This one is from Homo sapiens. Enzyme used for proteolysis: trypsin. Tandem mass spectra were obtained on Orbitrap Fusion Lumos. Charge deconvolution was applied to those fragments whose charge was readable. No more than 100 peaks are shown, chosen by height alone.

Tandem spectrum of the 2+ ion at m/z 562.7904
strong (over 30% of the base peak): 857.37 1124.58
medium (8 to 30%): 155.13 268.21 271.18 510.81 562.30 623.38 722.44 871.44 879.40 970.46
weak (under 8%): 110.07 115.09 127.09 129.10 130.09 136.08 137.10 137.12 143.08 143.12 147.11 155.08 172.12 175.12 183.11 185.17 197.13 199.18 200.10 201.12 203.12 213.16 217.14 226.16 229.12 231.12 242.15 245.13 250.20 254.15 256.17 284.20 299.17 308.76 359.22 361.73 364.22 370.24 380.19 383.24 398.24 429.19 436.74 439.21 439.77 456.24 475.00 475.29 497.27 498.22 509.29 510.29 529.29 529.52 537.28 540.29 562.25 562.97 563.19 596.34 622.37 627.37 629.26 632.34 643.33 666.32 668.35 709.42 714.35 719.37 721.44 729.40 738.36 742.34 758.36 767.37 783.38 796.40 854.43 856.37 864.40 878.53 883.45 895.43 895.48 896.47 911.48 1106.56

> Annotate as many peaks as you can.
155.13: y1
268.21: y2
383.24: y3
627.37: y5
871.44: y7
254.15: b2
498.22: b4
629.26: b5
742.34: b6
857.37: b7
429.19: b7 2+
970.46: b8
137.12: y1-H2O
250.20: y2-H2O
226.16: a2
714.35: a6
1124.58: p

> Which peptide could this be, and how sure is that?
SR(+10.01)EDMIDIK(+8.01)
How sure: 0.99

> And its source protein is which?
Ras-related protein Rab-6A (RAB6A, P20340), residues 184 to 192.